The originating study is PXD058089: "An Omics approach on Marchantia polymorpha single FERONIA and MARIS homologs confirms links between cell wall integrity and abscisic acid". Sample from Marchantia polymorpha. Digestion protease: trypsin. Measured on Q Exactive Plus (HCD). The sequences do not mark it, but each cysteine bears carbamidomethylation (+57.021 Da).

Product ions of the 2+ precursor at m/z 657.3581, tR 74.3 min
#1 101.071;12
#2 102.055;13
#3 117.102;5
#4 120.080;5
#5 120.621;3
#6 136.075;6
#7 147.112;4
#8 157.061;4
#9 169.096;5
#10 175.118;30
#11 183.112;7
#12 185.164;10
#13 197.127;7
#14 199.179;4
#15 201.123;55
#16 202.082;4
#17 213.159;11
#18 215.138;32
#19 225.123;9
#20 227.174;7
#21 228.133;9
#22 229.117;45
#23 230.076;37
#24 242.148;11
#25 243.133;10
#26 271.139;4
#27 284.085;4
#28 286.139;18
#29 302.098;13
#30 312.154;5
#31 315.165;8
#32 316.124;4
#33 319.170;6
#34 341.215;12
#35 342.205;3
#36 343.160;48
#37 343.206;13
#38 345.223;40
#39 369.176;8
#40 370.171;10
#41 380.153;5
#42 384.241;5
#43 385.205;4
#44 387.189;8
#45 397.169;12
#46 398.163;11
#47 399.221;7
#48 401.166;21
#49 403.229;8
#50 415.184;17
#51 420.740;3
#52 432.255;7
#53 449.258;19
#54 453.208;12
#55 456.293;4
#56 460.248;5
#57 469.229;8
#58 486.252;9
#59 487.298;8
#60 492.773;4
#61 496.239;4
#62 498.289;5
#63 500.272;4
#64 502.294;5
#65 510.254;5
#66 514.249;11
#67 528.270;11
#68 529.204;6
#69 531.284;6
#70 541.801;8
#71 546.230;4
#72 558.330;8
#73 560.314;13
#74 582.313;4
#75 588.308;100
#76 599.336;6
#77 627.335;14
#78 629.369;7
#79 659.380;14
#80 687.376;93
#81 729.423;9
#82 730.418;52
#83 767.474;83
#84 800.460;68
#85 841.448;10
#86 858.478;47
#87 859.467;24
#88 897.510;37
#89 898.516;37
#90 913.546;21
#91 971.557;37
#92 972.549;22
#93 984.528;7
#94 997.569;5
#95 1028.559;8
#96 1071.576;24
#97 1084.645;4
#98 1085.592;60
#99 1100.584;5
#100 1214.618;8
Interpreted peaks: 175.118 is y1 +R; 345.223 is y3 +GI; 460.248 is y4 +D; 531.284 is y5 +A; 588.308 is y6 +G; 687.376 is y7 +V; 800.460 is y8 +L; 913.546 is y9 +L; 1085.592 is y11 +GD; 229.117 is b2 +VE; 286.139 is b3 +G; 401.166 is b4 +D; 514.249 is b5 +L; 627.335 is b6 +L; 496.239 is b5-H2O; 201.123 is a2; 486.252 is a5; 599.336 is a6; 228.133 is internal VGA; 284.085 is internal EGD-H2O; 302.098 is internal EGD; 343.160 is internal VGAD; 399.221 is internal GDLL; 415.184 is internal EGDL; 102.055 is immonium E
Sequence: VEGDLLVGADGIR [99%]
Mods: none
Chemical formula: C56H96N16O20
Precursor error: +2.3 ppm
Matched intensity: 45%
Cleavages seen: 10 of 12
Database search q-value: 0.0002
Observed mass: 1312.702 Da
Order not shown by the fragments: V1-E2, G11-I12
Another precursor seems to contribute: VLQLETAAGAAIR, charge 2, m/z 656.88; its peaks: 213.159 is b2; 341.215 is b3; 487.298 is y5; 558.330 is y6; 629.369 is y7; 730.418 is y8; 972.549 is y10